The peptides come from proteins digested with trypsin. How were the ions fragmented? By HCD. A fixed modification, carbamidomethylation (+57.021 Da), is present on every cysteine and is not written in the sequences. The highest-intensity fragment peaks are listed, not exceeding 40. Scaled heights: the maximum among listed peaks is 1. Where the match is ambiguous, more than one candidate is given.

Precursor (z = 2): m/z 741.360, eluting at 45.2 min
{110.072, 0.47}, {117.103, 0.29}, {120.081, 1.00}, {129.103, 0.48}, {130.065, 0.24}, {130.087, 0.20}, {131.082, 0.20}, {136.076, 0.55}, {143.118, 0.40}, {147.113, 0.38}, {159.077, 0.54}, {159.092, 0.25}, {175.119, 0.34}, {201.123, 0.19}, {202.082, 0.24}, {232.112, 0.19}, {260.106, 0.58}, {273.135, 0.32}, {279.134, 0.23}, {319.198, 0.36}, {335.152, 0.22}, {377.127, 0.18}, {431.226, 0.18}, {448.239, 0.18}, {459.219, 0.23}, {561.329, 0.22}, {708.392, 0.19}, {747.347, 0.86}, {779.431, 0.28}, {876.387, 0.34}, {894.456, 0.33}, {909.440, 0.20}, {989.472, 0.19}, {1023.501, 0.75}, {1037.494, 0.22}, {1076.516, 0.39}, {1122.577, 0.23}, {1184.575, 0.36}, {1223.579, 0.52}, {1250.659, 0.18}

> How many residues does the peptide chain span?
14 residues.

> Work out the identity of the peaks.
- 147.113: y1
- 319.198: y3
- 448.239: y4
- 561.329: y5
- 708.392: y6
- 779.431: y7
- 894.456: y8
- 1023.501: y9
- 1122.577: y10
- 159.077: b2
- 459.219: b5
- 129.103: y1-H2O
- 130.087: y1-NH3
- 201.123: y2-NH3
- 131.082: a2
- 431.226: a5
- 120.081: imm F

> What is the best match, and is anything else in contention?
TGSNVEDAFLETAK, 99%
Looks chimeric with: VCFSIEPVSECR [z=2] - y1 175.119, b2 260.106, y2 335.152, y6 747.347, y7 876.387, y8 989.472, y10 1223.579